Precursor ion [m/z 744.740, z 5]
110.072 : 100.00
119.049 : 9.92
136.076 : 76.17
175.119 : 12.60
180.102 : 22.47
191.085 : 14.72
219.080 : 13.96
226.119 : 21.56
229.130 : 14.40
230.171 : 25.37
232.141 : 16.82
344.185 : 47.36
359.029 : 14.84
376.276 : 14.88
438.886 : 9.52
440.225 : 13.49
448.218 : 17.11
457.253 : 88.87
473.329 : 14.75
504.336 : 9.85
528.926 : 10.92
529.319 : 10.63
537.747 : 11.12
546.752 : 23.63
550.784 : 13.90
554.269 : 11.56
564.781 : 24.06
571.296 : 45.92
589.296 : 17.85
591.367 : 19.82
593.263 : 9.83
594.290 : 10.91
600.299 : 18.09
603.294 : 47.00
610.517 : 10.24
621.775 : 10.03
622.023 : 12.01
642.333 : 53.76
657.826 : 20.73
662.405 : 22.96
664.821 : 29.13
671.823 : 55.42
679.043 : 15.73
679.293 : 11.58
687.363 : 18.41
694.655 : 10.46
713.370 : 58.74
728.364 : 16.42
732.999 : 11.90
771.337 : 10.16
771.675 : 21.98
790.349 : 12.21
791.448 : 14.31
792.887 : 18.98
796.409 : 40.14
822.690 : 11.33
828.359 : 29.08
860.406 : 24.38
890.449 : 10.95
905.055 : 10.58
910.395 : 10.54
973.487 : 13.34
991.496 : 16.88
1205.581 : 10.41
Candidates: {"[TMT6plex]-REGDGTC[Carbamidomethyl]SLHIESTHGDDDGNYTIM[Oxidation]AANPQGR": "near certain, 99%"}
Molecular formula: C147[13C]4H236N47[15N]O58S2; Theoretical neutral mass: 3718.6539 Da; Matched intensity: 71%; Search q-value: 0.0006; Protein match: Myopalladin (Mypn, Q5DTJ9)
Ion assignments:
y1: 175.119
y2: 232.141
y4: 457.253
y4(2+): 229.130
y5: 571.296
y6: 642.333
y7: 713.370
y8: 860.406
y9: 973.487
b4: 687.363
b4(2+): 344.185
b8(2+): 546.752
b9: 1205.581
b9(2+): 603.294
b10(2+): 671.823
b10(3+): 448.218
b11(2+): 728.364
b12(2+): 792.887
b12(3+): 528.926
b17(3+): 694.655
b18(3+): 732.999
b19(3+): 771.337
b20(3+): 790.349
b21(3+): 828.359
y4-NH3: 440.225
y5-NH3: 554.269
y8-CH4SO: 796.409
b8-H2O(2+): 537.747
b9-H2O(2+): 594.290
internal M[Oxidation]A-CO: 191.085
internal M[Oxidation]A: 219.080
internal PQ: 226.119
immonium H: 110.072
immonium Y: 136.076
tag ion: 230.171
b19(3+)+i: 771.675

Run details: organism=Mus musculus. Sample details: strain: C57BL/6 background; material: tibialis anterior muscle; health: mixed: healthy and Duchenne muscular dystrophy models; time: 80 weeks of age; multiplexed genotypes: wild type, mdx, mdx52 (3 mice each); fraction: IEF fraction 40. Digestion enzyme: trypsin. The instrument in this experiment was Q Exactive; ions were fragmented by HCD.